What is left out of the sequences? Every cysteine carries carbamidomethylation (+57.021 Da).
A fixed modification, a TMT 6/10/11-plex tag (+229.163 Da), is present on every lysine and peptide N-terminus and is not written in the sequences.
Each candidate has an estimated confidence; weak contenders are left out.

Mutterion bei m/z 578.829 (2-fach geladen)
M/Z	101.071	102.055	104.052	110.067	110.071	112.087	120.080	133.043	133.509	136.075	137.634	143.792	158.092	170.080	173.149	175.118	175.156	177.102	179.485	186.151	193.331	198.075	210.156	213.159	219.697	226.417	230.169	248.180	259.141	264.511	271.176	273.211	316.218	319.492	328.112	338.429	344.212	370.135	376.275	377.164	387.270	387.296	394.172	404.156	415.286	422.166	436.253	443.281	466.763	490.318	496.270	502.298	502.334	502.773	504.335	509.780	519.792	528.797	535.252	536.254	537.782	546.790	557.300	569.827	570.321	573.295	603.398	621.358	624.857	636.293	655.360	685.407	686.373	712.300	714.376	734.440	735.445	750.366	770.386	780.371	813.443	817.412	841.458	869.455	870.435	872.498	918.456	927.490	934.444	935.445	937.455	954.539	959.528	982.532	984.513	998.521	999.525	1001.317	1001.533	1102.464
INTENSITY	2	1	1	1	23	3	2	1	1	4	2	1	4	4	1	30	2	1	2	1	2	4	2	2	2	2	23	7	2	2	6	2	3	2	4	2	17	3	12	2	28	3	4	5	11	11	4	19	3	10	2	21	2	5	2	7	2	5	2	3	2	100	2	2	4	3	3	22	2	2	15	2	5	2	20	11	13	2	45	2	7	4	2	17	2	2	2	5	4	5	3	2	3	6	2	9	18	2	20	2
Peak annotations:
175.118 → y1
387.270 → y3
502.298 → y4
714.376 → y6
813.443 → y7
344.212 → b1
443.281 → b2
655.360 → b4
770.386 → b5
869.455 → b6
982.532 → b7
158.092 → y1-NH3
271.176 → y2-NH3
316.218 → a1
415.286 → a2
841.458 → a6
954.539 → a7
569.827 → p-H2O++
570.321 → p-NH3++
328.112 → internal PDD
112.087 → imm R-NH3
230.169 → tag ion
Proposed sequence: NVPDDVLR
ID confidence: confident
Mods: only the fixed ones
Theoretical neutral mass: 1155.6451 Da
Matched intensity: 40%
Bond coverage: 6 of 7
Neutral mass: 1155.643 Da
Residues whose order the peaks leave open: P3-D4

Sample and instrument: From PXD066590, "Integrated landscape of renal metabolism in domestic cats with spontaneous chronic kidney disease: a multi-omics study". Material from Felis catus was analysed. Conditions of this sample: material: kidney cortex. The proteins were cleaved with trypsin. Which instrument? Orbitrap Fusion Lumos.